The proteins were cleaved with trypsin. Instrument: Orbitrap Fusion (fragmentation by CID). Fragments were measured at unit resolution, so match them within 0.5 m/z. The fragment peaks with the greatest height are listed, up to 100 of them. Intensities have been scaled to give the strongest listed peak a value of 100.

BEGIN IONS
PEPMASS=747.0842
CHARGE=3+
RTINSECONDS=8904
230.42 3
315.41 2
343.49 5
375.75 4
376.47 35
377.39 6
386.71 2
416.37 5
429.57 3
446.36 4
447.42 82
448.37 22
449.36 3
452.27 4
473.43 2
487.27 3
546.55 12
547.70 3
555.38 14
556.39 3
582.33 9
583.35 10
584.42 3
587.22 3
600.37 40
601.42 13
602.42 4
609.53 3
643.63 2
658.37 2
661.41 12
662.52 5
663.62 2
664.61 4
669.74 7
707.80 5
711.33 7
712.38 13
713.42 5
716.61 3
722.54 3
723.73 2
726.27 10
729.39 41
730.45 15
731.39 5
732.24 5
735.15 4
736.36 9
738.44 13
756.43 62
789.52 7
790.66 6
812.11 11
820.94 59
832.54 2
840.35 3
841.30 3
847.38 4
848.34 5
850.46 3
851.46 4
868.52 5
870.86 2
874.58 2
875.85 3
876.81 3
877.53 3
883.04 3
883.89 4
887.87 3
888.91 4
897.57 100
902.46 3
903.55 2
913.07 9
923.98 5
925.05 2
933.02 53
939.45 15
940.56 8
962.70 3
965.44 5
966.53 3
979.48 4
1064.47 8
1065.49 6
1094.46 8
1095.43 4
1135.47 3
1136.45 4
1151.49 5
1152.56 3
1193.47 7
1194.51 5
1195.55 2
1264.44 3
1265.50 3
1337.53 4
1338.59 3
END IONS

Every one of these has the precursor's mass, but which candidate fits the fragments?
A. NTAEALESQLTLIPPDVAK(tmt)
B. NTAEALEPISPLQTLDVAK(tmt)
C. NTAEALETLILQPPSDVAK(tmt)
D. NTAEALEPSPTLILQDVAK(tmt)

Best fit: D

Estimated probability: 99%
Annotation: 447.42 [y2]; 756.43 [y12²⁺]; 820.94 [y13²⁺]; 729.39 [b7]; 600.37 [b6]; 376.47 [y1]; 448.37 [y2+i]; 730.45 [b7+i]; 712.38 [b7-NH3]; 601.42 [b6+i]; 546.55 [y3]; 661.41 [y4]; 726.27 [b14²⁺]; 583.35 [b6-NH3]; 582.33 [b6-H2O]; 789.52 [y5]; 377.39 [y1+i]; 662.52 [y4+i]; 416.37 [b4]; 713.42 [b7-NH3+i]; 487.27 [b5]; 547.70 [y3+i]; 902.46 [y6]; 584.42 [b6-NH3+i]